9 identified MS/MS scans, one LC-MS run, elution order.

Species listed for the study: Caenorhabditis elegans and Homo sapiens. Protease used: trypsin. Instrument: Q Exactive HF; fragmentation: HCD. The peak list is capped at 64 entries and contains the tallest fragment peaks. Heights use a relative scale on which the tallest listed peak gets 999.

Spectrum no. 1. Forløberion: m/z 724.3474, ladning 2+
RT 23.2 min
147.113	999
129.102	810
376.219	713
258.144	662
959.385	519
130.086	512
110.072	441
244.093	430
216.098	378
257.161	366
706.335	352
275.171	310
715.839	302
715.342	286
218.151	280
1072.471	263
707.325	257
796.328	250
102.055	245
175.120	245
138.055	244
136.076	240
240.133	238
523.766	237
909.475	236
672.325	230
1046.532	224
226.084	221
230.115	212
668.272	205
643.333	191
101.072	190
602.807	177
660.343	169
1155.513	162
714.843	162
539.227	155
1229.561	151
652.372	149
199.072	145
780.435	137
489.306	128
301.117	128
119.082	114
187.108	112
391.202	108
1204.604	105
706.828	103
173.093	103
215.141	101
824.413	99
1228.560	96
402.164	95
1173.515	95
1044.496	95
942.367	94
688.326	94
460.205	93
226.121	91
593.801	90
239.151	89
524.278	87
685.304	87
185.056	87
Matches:
1) NEGTHEQYITQK, 0.99
Monoisotopic mass: 1446.6739 Da; Protein: ATP-dependent RNA helicase A (rha-1, Q22307)
Identified fragments: y(1) 147.113 | y(1)-H2O 129.102 | y(3) 376.219 | y(2)-NH3 258.144 | b(8) 959.385 | y(1)-NH3 130.086 | H immonium 110.072 | b(2) 244.093 | a(2) 216.098 | y(2)-H2O 257.161 | y(2) 275.171 | precursor-NH3++ 715.839 | precursor-H2O++ 715.342 | b(9) 1072.471 | b(7) 796.328 | E immonium 102.055 | Y immonium 136.076 | y(8)++ 523.766 | y(7) 909.475 | y(8) 1046.532 | b(2)-H2O 226.084 | TQ internal 230.115 | b(6) 668.272 | Q immonium 101.072 | y(10)++ 602.807 | b(10)-H2O 1155.513 | b(5) 539.227 | y(5) 652.372 | y(6) 780.435 | y(4) 489.306 | b(3) 301.117 | y(10) 1204.604 | IT internal 215.141 | b(4) 402.164 | b(10) 1173.515 | b(8)-NH3 942.367 | y(10)-H2O++ 593.801

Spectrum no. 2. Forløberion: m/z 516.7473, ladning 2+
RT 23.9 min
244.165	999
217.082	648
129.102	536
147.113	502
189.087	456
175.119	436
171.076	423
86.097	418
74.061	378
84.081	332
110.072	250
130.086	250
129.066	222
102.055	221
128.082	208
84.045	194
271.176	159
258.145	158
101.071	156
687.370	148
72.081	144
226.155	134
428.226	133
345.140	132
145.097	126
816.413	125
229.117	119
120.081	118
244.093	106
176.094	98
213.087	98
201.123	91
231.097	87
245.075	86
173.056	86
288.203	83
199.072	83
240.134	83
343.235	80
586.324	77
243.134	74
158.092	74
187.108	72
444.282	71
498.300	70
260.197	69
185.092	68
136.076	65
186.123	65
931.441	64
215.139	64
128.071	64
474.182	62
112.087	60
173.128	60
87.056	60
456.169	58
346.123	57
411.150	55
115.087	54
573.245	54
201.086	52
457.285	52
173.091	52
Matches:
1) TDETENVPK, 0.99
Monoisotopic mass: 1031.4771 Da; Protein: RRM domain-containing protein (hrpu-2, G4SPY0)
Identified fragments: y(2) 244.165 | b(2) 217.082 | y(1)-H2O 129.102 | y(1) 147.113 | a(2) 189.087 | a(1) 74.061 | K-NH3 immonium 84.081 | y(1)-NH3 130.086 | E immonium 102.055 | E-H2O immonium 84.045 | y(6) 687.370 | V immonium 72.081 | y(2)-H2O 226.155 | TEN internal 345.140 | y(7) 816.413 | b(2)-H2O 199.072 | y(3) 343.235 | y(5) 586.324 | y(8) 931.441 | ETEN internal 474.182 | N immonium 87.056 | b(3) 346.123 | y(4) 457.285

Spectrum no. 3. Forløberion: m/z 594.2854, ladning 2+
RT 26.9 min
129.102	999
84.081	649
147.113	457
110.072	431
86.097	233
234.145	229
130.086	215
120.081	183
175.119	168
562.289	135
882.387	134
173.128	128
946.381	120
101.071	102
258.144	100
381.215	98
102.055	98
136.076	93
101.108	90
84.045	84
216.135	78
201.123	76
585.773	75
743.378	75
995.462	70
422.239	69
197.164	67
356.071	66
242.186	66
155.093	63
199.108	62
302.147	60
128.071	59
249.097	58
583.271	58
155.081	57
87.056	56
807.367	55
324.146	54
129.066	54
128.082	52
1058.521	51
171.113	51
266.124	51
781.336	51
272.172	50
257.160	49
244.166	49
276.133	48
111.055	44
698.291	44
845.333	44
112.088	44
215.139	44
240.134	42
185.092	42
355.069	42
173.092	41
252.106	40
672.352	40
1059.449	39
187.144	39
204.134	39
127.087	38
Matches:
1) KLTM[Oxidation]DSDFSK, 0.99
Monoisotopic mass: 1186.5540 Da; Protein: Acyl carrier protein (ndab-1, Q9U241)
Identified fragments: y(1)-H2O 129.102 | K-NH3 immonium 84.081 | y(1) 147.113 | L/I immonium 86.097 | y(2) 234.145 | y(1)-NH3 130.086 | F immonium 120.081 | precursor-CH4SO++ 562.289 | y(8)-CH4SO 882.387 | y(8) 946.381 | y(3) 381.215 | a(1) 101.108 | y(2)-H2O 216.135 | precursor-NH3++ 585.773 | y(9)-CH4SO 995.462 | b(2) 242.186 | y(5) 583.271 | y(7)-CH4SO 781.336 | y(6) 698.291 | y(7) 845.333

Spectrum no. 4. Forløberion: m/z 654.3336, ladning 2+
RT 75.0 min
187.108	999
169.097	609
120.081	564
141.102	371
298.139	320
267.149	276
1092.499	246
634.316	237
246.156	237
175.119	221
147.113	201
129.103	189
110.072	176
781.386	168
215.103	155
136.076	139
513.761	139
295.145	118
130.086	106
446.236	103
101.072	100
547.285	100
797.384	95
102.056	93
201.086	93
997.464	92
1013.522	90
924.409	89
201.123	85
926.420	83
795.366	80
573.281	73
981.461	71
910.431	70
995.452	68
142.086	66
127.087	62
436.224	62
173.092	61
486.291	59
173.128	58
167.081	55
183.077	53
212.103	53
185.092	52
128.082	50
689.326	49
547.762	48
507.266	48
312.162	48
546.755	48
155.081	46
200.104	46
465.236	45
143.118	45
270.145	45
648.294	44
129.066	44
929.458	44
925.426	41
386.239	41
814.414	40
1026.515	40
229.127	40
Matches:
1) FFAQQLHASMK, 0.99
Monoisotopic mass: 1306.6492 Da; Protein: Annexin (nex-1, G5EEA8)
Identified fragments: F immonium 120.081 | a(2) 267.149 | y(1) 147.113 | y(1)-H2O 129.103 | H immonium 110.072 | b(2) 295.145 | y(1)-NH3 130.086 | Q immonium 101.072 | y(9) 1013.522 | y(5) 573.281 | y(4) 436.224 | y(9)++ 507.266

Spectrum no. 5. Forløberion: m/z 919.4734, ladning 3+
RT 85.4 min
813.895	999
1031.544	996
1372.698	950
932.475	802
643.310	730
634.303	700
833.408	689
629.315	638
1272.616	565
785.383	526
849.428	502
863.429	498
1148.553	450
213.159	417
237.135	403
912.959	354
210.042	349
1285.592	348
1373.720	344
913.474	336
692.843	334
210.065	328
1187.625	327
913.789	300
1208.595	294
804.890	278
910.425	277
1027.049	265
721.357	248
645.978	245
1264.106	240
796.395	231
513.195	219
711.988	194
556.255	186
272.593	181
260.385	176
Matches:
1) LVESEEGRFTHVGQGVVVAQQETTR, 0.90
Monoisotopic mass: 2755.3889 Da; Protein: Intermediate filament protein ifb-2 (ifb-2, Q19286)
Identified fragments: b(15)++ 813.895 | y(9) 1031.544 | y(13) 1372.698 | y(8) 932.475 | b(11)++ 643.310 | y(5) 634.303 | y(7) 833.408 | y(23)++ 1272.616 | b(14)++ 785.383 | b(16)++ 863.429 | b(10) 1148.553 | b(2) 213.159 | HV internal 237.135 | b(17)++ 912.959 | precursor-H2O+++ 913.474 | b(12)++ 692.843 | y(11) 1187.625 | precursor-NH3+++ 913.789 | b(15)-H2O++ 804.890 | b(13)++ 721.357 | y(23)-NH3++ 1264.106

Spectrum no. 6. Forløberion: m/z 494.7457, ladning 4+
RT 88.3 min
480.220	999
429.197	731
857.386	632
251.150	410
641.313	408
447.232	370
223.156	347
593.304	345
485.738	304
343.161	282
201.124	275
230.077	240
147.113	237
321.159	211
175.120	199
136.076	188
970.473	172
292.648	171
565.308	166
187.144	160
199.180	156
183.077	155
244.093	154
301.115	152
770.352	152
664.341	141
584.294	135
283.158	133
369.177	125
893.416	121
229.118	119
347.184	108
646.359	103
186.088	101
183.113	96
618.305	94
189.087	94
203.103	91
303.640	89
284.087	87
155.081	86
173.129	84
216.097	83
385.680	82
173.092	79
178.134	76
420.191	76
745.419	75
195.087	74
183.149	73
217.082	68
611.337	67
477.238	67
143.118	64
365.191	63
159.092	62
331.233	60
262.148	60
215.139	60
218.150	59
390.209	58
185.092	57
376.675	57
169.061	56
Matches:
1) HINDIANDLISEGHGQSR, 0.99
Monoisotopic mass: 1974.9508 Da; Protein: Spectrin beta chain (sma-1, G5EFW3)
Identified fragments: b(4) 480.220 | y(8)++ 429.197 | y(8) 857.386 | b(2) 251.150 | y(6) 641.313 | y(4) 447.232 | a(2) 223.156 | b(5) 593.304 | y(9)++ 485.738 | IS internal 201.124 | ND internal 230.077 | y(6)++ 321.159 | y(1) 175.120 | y(9) 970.473 | y(5)++ 292.648 | a(5) 565.308 | AND internal 301.115 | y(7) 770.352 | b(6) 664.341 | y(5) 584.294 | b(8) 893.416 | DI internal 229.118 | b(3)-H2O 347.184 | AN internal 186.088 | IS-H2O internal 183.113 | SE-CO internal 189.087 | IS-CO internal 173.129 | QS internal 216.097 | y(7)++ 385.680 | y(8)-H2O++ 420.191 | GH internal 195.087 | SE internal 217.082 | b(3) 365.191 | y(2) 262.148 | y(3) 390.209 | y(7)-H2O++ 376.675
Probable second peptide in the scan: DQVWELAK [z=2] - y(1) 147.113 | y(2) 218.150 | b(2) 244.093 | y(3) 331.233 | b(3) 343.161 | y(5) 646.359 | y(6) 745.419

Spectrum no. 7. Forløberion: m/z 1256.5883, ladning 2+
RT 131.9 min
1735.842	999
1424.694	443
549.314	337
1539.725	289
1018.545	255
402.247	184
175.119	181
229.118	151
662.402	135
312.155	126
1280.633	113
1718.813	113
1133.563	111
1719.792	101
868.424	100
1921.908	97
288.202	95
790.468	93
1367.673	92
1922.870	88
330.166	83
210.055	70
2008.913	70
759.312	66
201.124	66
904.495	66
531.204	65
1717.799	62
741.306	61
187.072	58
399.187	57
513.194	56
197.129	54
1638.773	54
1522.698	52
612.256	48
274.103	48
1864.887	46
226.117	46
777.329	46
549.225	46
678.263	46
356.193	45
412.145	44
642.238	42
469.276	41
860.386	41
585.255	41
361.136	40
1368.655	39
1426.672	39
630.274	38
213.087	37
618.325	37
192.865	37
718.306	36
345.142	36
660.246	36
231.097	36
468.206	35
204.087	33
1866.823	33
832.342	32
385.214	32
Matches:
1) VETSSSGEPVDGSFDNNQIFNLR, 0.99
Monoisotopic mass: 2511.1514 Da; Protein: Solute carrier family 12 protein B0303.11 (B0303.11, P34261)
Identified fragments: y(15) 1735.842 | y(12) 1424.694 | y(4) 549.314 | y(13) 1539.725 | y(8) 1018.545 | y(3) 402.247 | y(1) 175.119 | b(2) 229.118 | y(5) 662.402 | b(3)-H2O 312.155 | y(10) 1280.633 | y(15)-NH3 1718.813 | y(9) 1133.563 | y(15)++ 868.424 | y(17) 1921.908 | y(2) 288.202 | y(11) 1367.673 | b(3) 330.166 | b(8)-H2O 759.312 | a(2) 201.124 | y(7) 904.495 | GE internal 187.072 | b(4)-H2O 399.187 | PV internal 197.129 | y(14) 1638.773 | y(13)-NH3 1522.698 | SGE internal 274.103 | y(16) 1864.887 | b(8) 777.329 | NQI internal 356.193 | SSGE internal 361.136 | b(7)-H2O 630.274 | ET-H2O internal 213.087 | ET internal 231.097

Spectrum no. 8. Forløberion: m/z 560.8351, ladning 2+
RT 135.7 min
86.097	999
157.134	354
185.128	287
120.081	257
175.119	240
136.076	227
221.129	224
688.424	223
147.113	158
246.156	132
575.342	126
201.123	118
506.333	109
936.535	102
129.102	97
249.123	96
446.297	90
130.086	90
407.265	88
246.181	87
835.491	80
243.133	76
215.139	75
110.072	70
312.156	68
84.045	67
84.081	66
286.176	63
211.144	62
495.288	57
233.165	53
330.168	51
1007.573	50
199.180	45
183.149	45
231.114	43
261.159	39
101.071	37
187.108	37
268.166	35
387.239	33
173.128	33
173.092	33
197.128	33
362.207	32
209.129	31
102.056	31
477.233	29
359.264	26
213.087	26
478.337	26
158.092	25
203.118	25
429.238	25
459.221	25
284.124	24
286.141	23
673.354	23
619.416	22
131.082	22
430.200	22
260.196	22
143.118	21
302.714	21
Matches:
1) LATFIESIVK, 0.99
Monoisotopic mass: 1119.6540 Da; Protein: Putative pterin-4-alpha-carbinolamine dehydratase (pcbd-1, Q9TZH6)
Identified fragments: L/I immonium 86.097 | a(2) 157.134 | b(2) 185.128 | F immonium 120.081 | TF-CO internal 221.129 | y(6) 688.424 | y(1) 147.113 | y(5) 575.342 | SI internal 201.123 | y(8) 936.535 | y(1)-H2O 129.102 | TF internal 249.123 | y(4) 446.297 | y(1)-NH3 130.086 | y(2) 246.181 | y(7) 835.491 | IE internal 243.133 | IE-CO internal 215.139 | IES-H2O internal 312.156 | E-H2O immonium 84.045 | K-NH3 immonium 84.081 | b(3) 286.176 | y(9)-H2O++ 495.288 | FI-CO internal 233.165 | IES internal 330.168 | y(9) 1007.573 | TF-H2O internal 231.114 | FI internal 261.159 | b(3)-H2O 268.166 | SI-CO internal 173.128 | AT internal 173.092 | TFI internal 362.207 | E immonium 102.056 | FIES internal 477.233 | y(3) 359.264

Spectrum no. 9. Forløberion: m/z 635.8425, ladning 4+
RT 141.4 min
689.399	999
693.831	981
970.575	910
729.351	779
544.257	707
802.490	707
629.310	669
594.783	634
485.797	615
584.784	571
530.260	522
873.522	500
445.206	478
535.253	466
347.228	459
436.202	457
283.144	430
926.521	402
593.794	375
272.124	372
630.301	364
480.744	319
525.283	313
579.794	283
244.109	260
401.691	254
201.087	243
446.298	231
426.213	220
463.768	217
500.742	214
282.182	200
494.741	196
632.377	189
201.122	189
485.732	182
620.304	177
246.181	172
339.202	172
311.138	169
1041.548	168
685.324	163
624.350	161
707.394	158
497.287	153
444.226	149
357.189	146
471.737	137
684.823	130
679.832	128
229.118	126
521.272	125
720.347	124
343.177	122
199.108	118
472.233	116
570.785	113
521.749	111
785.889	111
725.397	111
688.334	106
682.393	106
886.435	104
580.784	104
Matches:
1) TPHWNHLNSVAEALPALGWVTVK, 0.99
Monoisotopic mass: 2539.3336 Da; Protein: C-CAP/cofactor C-like domain-containing protein (cas-1, Q95YA9)
Identified fragments: y(6) 689.399 | b(12)++ 693.831 | y(9) 970.575 | b(13)++ 729.351 | b(9)++ 544.257 | y(7) 802.490 | b(11)++ 629.310 | b(10)-H2O++ 584.784 | y(8) 873.522 | b(9)-H2O++ 535.253 | y(3) 347.228 | b(10)++ 593.794 | AEA internal 272.124 | PALGW internal 525.283 | GW internal 244.109 | AE internal 201.087 | y(4) 446.298 | b(8)++ 500.742 | ALP internal 282.182 | y(5) 632.377 | VT internal 201.122 | b(11)-H2O++ 620.304 | y(2) 246.181 | PALG internal 339.202 | b(12)-NH3++ 685.324 | PALGWV internal 624.350 | GWVT internal 444.226 | b(12)-H2O++ 684.823 | b(13)-H2O++ 720.347 | GWV internal 343.177 | b(2) 199.108 | b(14)++ 785.889 | b(7) 886.435